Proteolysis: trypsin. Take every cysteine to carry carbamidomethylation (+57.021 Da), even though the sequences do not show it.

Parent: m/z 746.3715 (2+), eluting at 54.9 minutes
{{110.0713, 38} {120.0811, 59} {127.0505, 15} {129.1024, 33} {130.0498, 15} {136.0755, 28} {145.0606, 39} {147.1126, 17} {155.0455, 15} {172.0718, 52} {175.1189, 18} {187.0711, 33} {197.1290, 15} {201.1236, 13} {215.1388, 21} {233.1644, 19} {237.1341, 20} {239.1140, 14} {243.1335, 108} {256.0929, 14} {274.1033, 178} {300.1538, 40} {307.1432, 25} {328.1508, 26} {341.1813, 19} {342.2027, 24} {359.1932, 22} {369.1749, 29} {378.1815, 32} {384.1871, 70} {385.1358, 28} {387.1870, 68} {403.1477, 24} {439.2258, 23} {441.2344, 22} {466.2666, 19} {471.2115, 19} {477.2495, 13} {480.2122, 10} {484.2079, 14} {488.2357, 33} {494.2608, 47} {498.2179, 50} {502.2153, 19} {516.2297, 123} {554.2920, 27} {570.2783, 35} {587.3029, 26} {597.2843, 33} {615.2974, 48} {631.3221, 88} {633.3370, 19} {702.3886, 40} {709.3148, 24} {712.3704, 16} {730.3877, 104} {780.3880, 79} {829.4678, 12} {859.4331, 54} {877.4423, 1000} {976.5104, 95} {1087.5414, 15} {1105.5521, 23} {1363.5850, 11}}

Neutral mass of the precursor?
Applying (m/z − 1.00728) × 2 yields 1490.728 Da.

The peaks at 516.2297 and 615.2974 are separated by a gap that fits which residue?
A residue mass of 99.0684, that of valine (V), matches the observed gap of 99.0677.

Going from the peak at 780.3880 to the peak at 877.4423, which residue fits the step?
Observed difference: 97.0543. Matching residue: proline (P). Residue mass: 97.0528.

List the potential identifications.
SGELEVPPEGIHVE [99%]

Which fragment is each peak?
877.4423 is y8, 274.1033 is b3, 516.2297 is b5, 243.1335 is EL internal, 976.5104 is y9, 631.3221 is PPEGIH internal, 780.3880 is y7, 384.1871 is y3, 387.1870 is b4, 859.4331 is y8-H2O, 498.2179 is b5-H2O, 615.2974 is b6, 494.2608 is PPEGI internal, 300.1538 is GEL internal, 145.0606 is b2, 110.0713 is imm. H, 597.2843 is b6-H2O, 488.2357 is a5, 187.0711 is GE internal, 369.1749 is b4-H2O, 554.2920 is y5, 587.3029 is a6, 342.2027 is LEV internal, 439.2258 is y8 2+, 1105.5521 is y10, 359.1932 is a4, 215.1388 is EL-CO internal, 237.1341 is HV internal, 633.3370 is PEGIHV internal, 197.1290 is VP internal, 130.0498 is y1-H2O, 127.0505 is b2-H2O, 1087.5414 is y10-H2O, 256.0929 is b3-H2O

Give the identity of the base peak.
m/z 877.4423 is labelled y8, which refers to the last 8 residues (PPEGIHVE), charge 1+.

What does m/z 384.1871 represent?
The annotation at m/z 384.1871 is y3, which stands for the last 3 residues (HVE), charge 1+.

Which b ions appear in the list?
b2, b3, b4, b5 and b6.

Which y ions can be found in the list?
y3, y5, y7, y8, y9 and y10.